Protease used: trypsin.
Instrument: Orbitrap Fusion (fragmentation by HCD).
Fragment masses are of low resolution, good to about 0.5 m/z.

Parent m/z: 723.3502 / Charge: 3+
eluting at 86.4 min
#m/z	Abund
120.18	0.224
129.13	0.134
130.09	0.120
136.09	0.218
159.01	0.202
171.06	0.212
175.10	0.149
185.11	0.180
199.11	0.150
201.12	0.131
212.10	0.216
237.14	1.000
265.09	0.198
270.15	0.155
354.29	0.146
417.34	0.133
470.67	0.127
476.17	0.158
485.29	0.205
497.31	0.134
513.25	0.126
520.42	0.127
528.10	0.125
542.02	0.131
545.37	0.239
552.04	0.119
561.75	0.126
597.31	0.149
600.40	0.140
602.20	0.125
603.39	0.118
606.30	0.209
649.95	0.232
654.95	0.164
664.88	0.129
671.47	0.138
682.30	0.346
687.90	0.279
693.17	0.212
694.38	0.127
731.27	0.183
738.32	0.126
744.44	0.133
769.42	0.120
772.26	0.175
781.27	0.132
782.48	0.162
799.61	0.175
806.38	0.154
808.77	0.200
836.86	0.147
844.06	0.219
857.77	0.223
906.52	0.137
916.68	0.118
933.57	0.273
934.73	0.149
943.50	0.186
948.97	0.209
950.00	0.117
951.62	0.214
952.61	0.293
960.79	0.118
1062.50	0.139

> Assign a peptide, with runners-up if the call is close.
TYSAEELYEMGLVHGLAER (confidence 99%)

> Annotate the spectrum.
- Y immonium, 136.09
- y1, 175.10
- a2, 237.14
- b2, 265.09
- y10(2+), 542.02
- y5, 545.37
- y6, 682.30
- y12(2+), 687.90
- y7, 781.27
- y9, 951.62
- y17(2+), 952.61

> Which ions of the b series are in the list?
b2.

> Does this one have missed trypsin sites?
None present.

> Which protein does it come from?
Crotonase/enoyl-CoA hydratase family protein (N4G62_08960, A0ABU5LQG0, Sphingomonas sanguinis), residues 206 to 224.